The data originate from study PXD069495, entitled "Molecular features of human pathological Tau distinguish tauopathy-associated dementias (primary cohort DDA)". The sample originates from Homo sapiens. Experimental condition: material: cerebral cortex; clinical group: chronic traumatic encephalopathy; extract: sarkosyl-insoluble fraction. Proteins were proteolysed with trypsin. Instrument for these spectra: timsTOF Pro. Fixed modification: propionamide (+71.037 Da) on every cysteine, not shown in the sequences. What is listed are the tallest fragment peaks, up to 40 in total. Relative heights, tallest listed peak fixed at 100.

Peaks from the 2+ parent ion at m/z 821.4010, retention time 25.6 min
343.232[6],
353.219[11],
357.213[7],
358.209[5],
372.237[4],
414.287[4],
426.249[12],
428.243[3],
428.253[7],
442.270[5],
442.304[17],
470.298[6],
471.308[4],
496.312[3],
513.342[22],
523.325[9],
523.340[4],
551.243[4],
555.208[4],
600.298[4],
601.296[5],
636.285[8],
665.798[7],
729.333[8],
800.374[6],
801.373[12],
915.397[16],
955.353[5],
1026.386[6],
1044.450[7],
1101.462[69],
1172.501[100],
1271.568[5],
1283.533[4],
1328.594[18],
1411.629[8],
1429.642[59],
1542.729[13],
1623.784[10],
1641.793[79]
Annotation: {"y4": 426.249, "y5 +C": 600.298, "y6 +E": 729.333, "y7 +A": 800.374, "y8 +D": 915.397, "y9 +E": 1044.450, "y10 +G": 1101.462, "y10^2": 551.243, "y11 +A": 1172.501, "y12 +V": 1271.568, "y12^2": 636.285, "y13 +G": 1328.594, "y14 +T": 1429.642, "y15 +L": 1542.729, "b5": 470.298, "y14-H2O": 1411.629, "b4-H2O": 353.219, "b6-H2O": 523.325, "a5": 442.304, "parent": 1641.793}
Likeliest peptide: VLTGVAGEDAECHAAK (prob. 99%)
Modified residues: only the fixed ones | Chemical formula: C68H112N20O25S | Calculated mass: 1640.7828 Da | Mass error: +2.8 ppm | Matched intensity: 79% | Cleavages seen: 12 of 15 | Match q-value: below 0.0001 | Protein: Importin-7 (IPO7, O95373) | Location: 725-740 | Species: Homo sapiens | Order taken from the database: H13-K16